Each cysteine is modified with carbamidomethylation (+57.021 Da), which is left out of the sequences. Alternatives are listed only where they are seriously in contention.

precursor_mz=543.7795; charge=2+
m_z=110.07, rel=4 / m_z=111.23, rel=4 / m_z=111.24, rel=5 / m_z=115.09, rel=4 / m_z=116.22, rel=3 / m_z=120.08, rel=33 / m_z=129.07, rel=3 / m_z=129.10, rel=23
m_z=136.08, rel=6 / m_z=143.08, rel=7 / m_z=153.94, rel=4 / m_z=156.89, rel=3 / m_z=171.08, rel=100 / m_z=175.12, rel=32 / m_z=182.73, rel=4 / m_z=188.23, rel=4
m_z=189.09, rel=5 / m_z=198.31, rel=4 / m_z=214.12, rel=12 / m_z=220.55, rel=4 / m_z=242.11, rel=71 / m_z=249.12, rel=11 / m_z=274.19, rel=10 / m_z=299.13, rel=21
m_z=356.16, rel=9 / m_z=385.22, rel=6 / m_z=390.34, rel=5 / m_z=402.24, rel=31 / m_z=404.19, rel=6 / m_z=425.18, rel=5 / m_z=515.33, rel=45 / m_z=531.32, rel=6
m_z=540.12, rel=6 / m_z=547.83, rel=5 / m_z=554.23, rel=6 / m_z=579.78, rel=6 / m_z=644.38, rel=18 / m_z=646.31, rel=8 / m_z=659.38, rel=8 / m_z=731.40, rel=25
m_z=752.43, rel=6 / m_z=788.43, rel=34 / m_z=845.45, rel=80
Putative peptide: (ac)-GAAGGSEIQVR 0.99
Protein match: Enoyl-CoA hydratase domain-containing protein 2, mitochondrial (ECHDC2, Q86YB7)
Protein's organism: Homo sapiens
Precursor neutral mass: 1085.544 Da
Order not fixed by the main ion series: G1-A2
Annotation: int. AG 129.07 | a2 143.08 | b2 171.08 | y1 175.12 | a3 214.12 | b3 242.11 | y2 274.19 | b4 299.13 | b5 356.16 | y3-NH3 385.22 | y3 402.24 | b6-H2O 425.18 | y4 515.33 | b7-H2O 554.23 | y5 644.38 | y6 731.40 | y7 788.43 | y8 845.45

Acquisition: Sample origin: Homo sapiens. Fragmentation: HCD.